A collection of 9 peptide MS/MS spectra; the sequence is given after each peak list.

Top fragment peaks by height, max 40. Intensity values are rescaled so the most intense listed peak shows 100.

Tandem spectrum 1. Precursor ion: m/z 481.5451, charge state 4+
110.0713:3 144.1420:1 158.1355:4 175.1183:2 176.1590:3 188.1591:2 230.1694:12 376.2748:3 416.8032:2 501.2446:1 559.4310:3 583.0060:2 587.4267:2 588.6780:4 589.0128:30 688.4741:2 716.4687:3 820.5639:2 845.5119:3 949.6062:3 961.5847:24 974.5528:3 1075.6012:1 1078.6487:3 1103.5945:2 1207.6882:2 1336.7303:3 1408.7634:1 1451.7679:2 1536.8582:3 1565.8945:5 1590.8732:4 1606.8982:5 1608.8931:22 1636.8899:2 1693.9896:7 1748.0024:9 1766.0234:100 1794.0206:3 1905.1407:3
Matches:
1. (+229.16)-K(+229.16)EEEESK(+229.16)K(+229.16) [highly likely]
Mods: a TMT 6/10/11-plex tag on the N-terminus, a TMT 6/10/11-plex tag on K1, a TMT 6/10/11-plex tag on K7 and a TMT 6/10/11-plex tag on K8 | Chemical formula: C73[13C]16H151N15[15N]4O26 | Monoisotopic mass: 1922.1496 Da | Bond coverage: 6 of 7 | Protein's organism: Nematostella vectensis | Precursor neutral mass: 1922.151 Da
Matched peaks: cleaved tag = 230.17, y1 = 376.27, a1 = 559.43, b1 = 587.43, a2 = 688.47, b2 = 716.47, y3 = 820.56, b3 = 845.51, y4 = 949.61, b4 = 974.55, a5 = 1075.60, y5 = 1078.65, b5 = 1103.59, y6 = 1207.69, y7 = 1336.73

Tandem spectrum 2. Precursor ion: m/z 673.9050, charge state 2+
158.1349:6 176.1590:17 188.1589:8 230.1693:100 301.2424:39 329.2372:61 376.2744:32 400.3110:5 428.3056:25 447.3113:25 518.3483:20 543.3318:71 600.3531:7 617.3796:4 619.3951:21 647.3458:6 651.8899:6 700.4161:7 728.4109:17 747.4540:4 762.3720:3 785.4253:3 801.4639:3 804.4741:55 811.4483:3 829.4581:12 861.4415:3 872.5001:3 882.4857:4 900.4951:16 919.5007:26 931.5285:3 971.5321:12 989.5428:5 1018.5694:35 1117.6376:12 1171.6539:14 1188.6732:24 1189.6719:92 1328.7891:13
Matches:
1. (+229.16)-VVDGQTAAK(+229.16) [almost certain]
Mods: a TMT 6/10/11-plex tag on the N-terminus and a TMT 6/10/11-plex tag on K9 | Chemical formula: C53[13C]8H105N13[15N]2O18 | Monoisotopic mass: 1345.7971 Da | Bond coverage: 8 of 8 | Protein's organism: Nematostella vectensis | Precursor neutral mass: 1345.795 Da
Matched peaks: cleaved tag = 230.17, a1 = 301.24, b1 = 329.24, y1 = 376.27, a2 = 400.31, b2 = 428.31, y2 = 447.31, y3 = 518.35, b3 = 543.33, b4 = 600.35, y4 = 619.40, a5 = 700.42, b5 = 728.41, y5 = 747.45, a6 = 801.46, y6 = 804.47, b6-18 = 811.45, b6 = 829.46, a7 = 872.50, b7-18 = 882.49, b7 = 900.50, y7 = 919.50, b8 = 971.53, y8 = 1018.57

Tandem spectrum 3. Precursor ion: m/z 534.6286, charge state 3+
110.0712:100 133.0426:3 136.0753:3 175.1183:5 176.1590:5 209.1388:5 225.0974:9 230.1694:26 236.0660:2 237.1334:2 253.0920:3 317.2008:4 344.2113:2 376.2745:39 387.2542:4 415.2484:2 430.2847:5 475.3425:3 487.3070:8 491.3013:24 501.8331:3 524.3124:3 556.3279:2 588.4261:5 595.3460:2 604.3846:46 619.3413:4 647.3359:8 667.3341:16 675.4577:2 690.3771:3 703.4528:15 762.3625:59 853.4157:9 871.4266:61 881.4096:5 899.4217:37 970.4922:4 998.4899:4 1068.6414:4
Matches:
1. (+229.16)-SLGC(+57.02)DHVIDK(+229.16) [almost certain]
Mods: a TMT 6/10/11-plex tag on the N-terminus, carbamidomethylation on C4 and a TMT 6/10/11-plex tag on K10 | Chemical formula: C63[13C]8H118N16[15N]2O21S | Monoisotopic mass: 1600.8649 Da | Bond coverage: 9 of 9 | Protein's organism: Nematostella vectensis | Precursor neutral mass: 1600.864 Da
Matched peaks: imm H = 110.07, imm C(cam) = 133.04, int(HV-28) = 209.14, int(DH-28) = 225.10, cleaved tag = 230.17, int(HV) = 237.13, int(DH) = 253.09, b1 = 317.20, y1 = 376.27, b2 = 430.28, b3 = 487.31, y2 = 491.30, y3 = 604.38, a4 = 619.34, b4 = 647.34, y4 = 703.45, b5 = 762.36, a6 = 871.43, b6-18 = 881.41, b6 = 899.42, a7 = 970.49, b7 = 998.49

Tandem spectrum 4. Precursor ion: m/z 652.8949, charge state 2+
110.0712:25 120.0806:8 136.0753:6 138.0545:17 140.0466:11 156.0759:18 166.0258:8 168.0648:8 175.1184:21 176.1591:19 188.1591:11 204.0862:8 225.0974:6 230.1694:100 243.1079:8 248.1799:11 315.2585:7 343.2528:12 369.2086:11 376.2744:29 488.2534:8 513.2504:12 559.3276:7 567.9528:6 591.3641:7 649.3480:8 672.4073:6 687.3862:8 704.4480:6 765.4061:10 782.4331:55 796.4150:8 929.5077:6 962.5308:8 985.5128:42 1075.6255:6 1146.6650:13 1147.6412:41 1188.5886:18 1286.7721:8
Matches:
1. (+229.16)-EEILGSAK(+229.16) [highly likely]
Mods: a TMT 6/10/11-plex tag on the N-terminus and a TMT 6/10/11-plex tag on K8 | Chemical formula: C52[13C]8H103N11[15N]2O18 | Monoisotopic mass: 1303.7753 Da | Bond coverage: 4 of 7 | Protein's organism: Nematostella vectensis | Precursor neutral mass: 1303.775 Da
Matched peaks: cleaved tag = 230.17, y1 = 376.27, b2 = 488.25, y4 = 591.36, y5 = 704.45, b7 = 929.51

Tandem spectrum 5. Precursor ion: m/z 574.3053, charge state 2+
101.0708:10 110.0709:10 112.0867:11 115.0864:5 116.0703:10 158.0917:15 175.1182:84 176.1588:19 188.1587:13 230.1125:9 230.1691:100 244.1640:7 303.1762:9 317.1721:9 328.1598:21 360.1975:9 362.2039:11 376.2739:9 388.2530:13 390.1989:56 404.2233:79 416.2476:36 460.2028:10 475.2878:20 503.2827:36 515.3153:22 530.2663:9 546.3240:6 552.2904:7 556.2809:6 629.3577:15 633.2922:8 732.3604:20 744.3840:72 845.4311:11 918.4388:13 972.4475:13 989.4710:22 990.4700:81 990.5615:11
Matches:
1. (+229.16)-WVNDTQR [almost certain]
Mods: a TMT 6/10/11-plex tag on the N-terminus | Chemical formula: C47[13C]4H79N14[15N]O15 | Monoisotopic mass: 1146.5985 Da | Bond coverage: 6 of 6 | Protein's organism: Nematostella vectensis | Precursor neutral mass: 1146.596 Da
Matched peaks: imm Q = 101.07, imm R-17 = 112.09, y1-17 = 158.09, y1 = 175.12, int(TQ) = 230.11, cleaved tag = 230.17, y2 = 303.18, a1 = 388.25, y3 = 404.22, b1 = 416.25, b2 = 515.32, b3 = 629.36, y5 = 633.29, y6 = 732.36, b4 = 744.38, b5 = 845.43

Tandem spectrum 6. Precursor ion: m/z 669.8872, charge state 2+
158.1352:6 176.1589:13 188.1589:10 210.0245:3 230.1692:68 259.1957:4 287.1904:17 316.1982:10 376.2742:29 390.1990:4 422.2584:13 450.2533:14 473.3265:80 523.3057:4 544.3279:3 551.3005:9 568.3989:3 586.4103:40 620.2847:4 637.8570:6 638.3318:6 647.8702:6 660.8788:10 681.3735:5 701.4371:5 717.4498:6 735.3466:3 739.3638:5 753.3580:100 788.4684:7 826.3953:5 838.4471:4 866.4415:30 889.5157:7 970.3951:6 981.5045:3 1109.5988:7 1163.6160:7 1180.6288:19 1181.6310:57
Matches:
1. (+229.16)-GYTSDLPK(+229.16) [almost certain]
Mods: a TMT 6/10/11-plex tag on the N-terminus and a TMT 6/10/11-plex tag on K8 | Chemical formula: C55[13C]8H101N11[15N]2O18 | Monoisotopic mass: 1337.7597 Da | Bond coverage: 7 of 7 | Precursor neutral mass: 1337.760 Da
Matched peaks: cleaved tag = 230.17, a1 = 259.20, b1 = 287.19, y1 = 376.27, a2 = 422.26, b2 = 450.25, y2 = 473.33, a3 = 523.31, b3 = 551.30, y3-18 = 568.40, y3 = 586.41, b4 = 638.33, prec-18^2 = 660.88, y4 = 701.44, b5-18 = 735.35, b5 = 753.36, y5 = 788.47, a6 = 838.45, b6 = 866.44, y6 = 889.52

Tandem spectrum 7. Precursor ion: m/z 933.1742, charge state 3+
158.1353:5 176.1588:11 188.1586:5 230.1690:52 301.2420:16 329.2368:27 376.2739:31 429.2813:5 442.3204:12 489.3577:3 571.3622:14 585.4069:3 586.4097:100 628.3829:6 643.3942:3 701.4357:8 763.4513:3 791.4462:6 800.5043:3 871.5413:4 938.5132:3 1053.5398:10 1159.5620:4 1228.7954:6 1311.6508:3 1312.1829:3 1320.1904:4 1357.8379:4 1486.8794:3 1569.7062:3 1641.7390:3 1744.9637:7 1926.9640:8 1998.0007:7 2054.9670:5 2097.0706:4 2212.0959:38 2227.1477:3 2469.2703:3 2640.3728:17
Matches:
1. (+229.16)-VLEGYFDEEEEK(+229.16)AVDPIK(+229.16) [almost certain]
Mods: a TMT 6/10/11-plex tag on the N-terminus, a TMT 6/10/11-plex tag on K12 and a TMT 6/10/11-plex tag on K18 | Chemical formula: C119[13C]12H204N23[15N]3O40 | Monoisotopic mass: 2796.5042 Da | Bond coverage: 16 of 17 | Protein's organism: Nematostella vectensis | Precursor neutral mass: 2796.501 Da
Matched peaks: cleaved tag = 230.17, a1 = 301.24, b1 = 329.24, y1 = 376.27, b2 = 442.32, y2 = 489.36, b3 = 571.36, y3 = 586.41, b4 = 628.38, int(K(+229.16)AVD) = 643.39, y4 = 701.44, a5 = 763.45, b5 = 791.45, y5 = 800.50, y6 = 871.54, b6 = 938.51, b7 = 1053.54, y7 = 1228.80, y8 = 1357.84, y9 = 1486.88, b11 = 1569.71, y11 = 1744.96, b12 = 1926.96, b13 = 1998.00, b14 = 2097.07, b15 = 2212.10, y15 = 2227.15, y17 = 2469.27

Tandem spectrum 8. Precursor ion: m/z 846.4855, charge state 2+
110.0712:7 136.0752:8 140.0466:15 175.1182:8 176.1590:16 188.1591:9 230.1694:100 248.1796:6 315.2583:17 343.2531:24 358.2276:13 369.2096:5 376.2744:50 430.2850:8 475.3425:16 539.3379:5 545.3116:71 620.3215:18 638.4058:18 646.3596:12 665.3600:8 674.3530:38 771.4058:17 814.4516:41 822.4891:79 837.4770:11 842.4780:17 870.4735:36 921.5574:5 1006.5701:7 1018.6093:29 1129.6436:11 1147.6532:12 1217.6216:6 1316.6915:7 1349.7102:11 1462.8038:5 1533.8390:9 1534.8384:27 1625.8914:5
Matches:
1. (+229.16)-LSDEPVPSYVK(+229.16) [almost certain]
Mods: a TMT 6/10/11-plex tag on the N-terminus and a TMT 6/10/11-plex tag on K11 | Chemical formula: C72[13C]8H128N14[15N]2O23 | Monoisotopic mass: 1690.9547 Da | Bond coverage: 9 of 10 | Protein's organism: Nematostella vectensis | Precursor neutral mass: 1690.956 Da
Matched peaks: imm Y = 136.08, cleaved tag = 230.17, a1 = 315.26, b1 = 343.25, y1 = 376.27, b2 = 430.29, y2 = 475.34, b3 = 545.31, y3 = 638.41, a4 = 646.36, b4 = 674.35, b5 = 771.41, y5 = 822.49, prec-18^2 = 837.48, a6 = 842.48, b6 = 870.47, y6 = 921.56, y7 = 1018.61, y8-18 = 1129.64, y8 = 1147.65, b9 = 1217.62, b10 = 1316.69, y10 = 1349.71

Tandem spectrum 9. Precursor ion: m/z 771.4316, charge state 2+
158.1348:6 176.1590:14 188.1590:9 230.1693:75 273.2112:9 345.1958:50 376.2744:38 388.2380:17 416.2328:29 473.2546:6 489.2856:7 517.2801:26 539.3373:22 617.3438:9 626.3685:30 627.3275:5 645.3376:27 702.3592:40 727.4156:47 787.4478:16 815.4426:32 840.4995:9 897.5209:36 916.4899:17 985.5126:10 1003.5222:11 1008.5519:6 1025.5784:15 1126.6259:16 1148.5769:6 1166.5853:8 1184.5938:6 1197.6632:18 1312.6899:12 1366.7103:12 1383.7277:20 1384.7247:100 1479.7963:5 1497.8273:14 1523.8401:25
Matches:
1. (+229.16)-DATQGITSYK(+229.16) [almost certain]
Mods: a TMT 6/10/11-plex tag on the N-terminus and a TMT 6/10/11-plex tag on K10 | Chemical formula: C62[13C]8H114N14[15N]2O22 | Monoisotopic mass: 1540.8503 Da | Bond coverage: 9 of 9 | Protein's organism: Nematostella vectensis | Precursor neutral mass: 1540.849 Da
Matched peaks: cleaved tag = 230.17, b1 = 345.20, y1 = 376.27, a2 = 388.24, b2 = 416.23, a3 = 489.29, b3 = 517.28, y2 = 539.34, a4 = 617.34, y3 = 626.37, b4-18 = 627.33, b4 = 645.34, b5 = 702.36, y4 = 727.42, a6 = 787.45, b6 = 815.44, y5 = 840.50, y6 = 897.52, b7 = 916.49, b8-18 = 985.51, b8 = 1003.52, y7-17 = 1008.55, y7 = 1025.58, y8 = 1126.63, b9-18 = 1148.58, b9 = 1166.59, y9 = 1197.66

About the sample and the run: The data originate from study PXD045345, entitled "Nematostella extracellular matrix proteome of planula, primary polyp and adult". The analysed material came from Nematostella vectensis. The digesting enzyme was trypsin. The instrument in this experiment was Q Exactive.